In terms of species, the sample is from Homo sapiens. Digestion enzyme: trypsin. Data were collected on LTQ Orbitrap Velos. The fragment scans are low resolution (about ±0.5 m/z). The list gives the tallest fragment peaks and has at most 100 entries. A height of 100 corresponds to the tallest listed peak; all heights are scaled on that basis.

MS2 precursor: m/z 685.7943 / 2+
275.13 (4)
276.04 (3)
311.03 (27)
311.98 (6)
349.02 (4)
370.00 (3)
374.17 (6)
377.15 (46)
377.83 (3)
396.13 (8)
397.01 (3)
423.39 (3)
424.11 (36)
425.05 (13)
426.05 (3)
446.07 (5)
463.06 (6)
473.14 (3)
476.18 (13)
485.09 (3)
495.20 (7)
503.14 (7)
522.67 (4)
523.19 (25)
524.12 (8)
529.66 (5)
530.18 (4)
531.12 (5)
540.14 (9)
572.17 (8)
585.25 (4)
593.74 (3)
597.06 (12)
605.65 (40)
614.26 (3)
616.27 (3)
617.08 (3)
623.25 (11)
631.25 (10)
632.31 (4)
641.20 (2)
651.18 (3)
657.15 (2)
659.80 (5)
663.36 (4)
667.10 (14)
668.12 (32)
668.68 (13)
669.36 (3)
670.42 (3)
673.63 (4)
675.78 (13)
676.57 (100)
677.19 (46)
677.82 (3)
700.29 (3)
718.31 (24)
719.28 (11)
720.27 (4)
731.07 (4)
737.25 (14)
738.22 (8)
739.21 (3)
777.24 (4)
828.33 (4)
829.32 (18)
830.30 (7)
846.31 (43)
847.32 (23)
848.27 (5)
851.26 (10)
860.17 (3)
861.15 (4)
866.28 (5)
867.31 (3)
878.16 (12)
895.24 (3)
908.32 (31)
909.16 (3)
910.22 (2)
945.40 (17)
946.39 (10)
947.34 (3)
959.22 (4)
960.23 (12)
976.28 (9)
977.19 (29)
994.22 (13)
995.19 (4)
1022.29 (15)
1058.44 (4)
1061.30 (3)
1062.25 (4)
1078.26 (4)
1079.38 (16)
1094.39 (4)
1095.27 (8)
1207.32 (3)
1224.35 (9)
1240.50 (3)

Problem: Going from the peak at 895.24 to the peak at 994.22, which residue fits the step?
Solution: The match is valine (V): gap 98.98, residue mass 99.07.

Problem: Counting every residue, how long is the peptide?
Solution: A total of 13 residues.

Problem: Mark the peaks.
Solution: 276.04: y2, 349.02: b4, 377.15: y3, 463.06: b5, 476.18: y4, 540.14: y10^2, 605.65: y11^2, 617.08: b7-NH3, 623.25: y5, 676.57: prec-H2O^2, 731.07: b8-NH3, 737.25: y6, 738.22: y6 M+1, 851.26: y7, 878.16: b9-NH3, 895.24: b9, 908.32: y8, 909.16: y8 M+1, 976.28: b10-H2O, 977.19: b10-NH3, 994.22: b10, 995.19: b10 M+1, 1022.29: y9, 1061.30: y10-H2O, 1078.26: b11-NH3, 1079.38: y10, 1095.27: b11, 1207.32: b12-NH3, 1224.35: b12

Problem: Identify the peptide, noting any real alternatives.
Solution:
  GCMGNGNNFVTEK	firm